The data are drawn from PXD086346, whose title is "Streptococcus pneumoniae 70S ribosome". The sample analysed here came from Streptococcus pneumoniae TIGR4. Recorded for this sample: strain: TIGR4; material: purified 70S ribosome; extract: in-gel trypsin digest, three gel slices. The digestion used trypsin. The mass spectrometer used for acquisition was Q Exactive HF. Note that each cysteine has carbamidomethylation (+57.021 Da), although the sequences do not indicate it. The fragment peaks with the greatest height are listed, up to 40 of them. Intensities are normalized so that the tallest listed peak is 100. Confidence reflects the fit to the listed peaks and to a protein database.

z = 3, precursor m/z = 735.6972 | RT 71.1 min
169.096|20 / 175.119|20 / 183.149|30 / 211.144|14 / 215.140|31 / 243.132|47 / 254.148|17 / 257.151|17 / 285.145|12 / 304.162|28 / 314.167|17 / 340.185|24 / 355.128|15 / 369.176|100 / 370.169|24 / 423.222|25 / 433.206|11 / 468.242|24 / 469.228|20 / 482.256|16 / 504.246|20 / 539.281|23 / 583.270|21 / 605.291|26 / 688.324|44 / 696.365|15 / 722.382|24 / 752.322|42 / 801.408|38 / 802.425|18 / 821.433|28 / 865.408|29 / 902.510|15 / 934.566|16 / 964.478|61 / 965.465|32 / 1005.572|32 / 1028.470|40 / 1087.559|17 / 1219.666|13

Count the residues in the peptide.
Length: 19 residues.

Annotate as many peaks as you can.
175.119 = y_1, 304.162 = y_2, 433.206 = y_3, 504.246 = y_4, 605.291 = y_5, 752.322 = y_6, 865.408 = y_7, 1028.470 = y_8, 243.132 = b_2, 314.167 = b_3, 482.256 = b_5, 821.433 = b_8, 688.324 = y_6-CH4SO, 801.408 = y_7-CH4SO, 964.478 = y_8-CH4SO, 215.140 = a_2, 340.185 = int(PIE), 369.176 = int(EAPA), 469.228 = int(PIEE), 583.270 = int(PIEEN)

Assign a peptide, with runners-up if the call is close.
IEAPAPIEENIYIM[+15.9949]TAEER 99%

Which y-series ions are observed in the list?
y1, y2, y3, y4, y5, y6, y7 and y8.

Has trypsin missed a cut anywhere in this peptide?
No missed sites.

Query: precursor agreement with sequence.
Theoretical m/z 735.6963; mass error +1.2 ppm.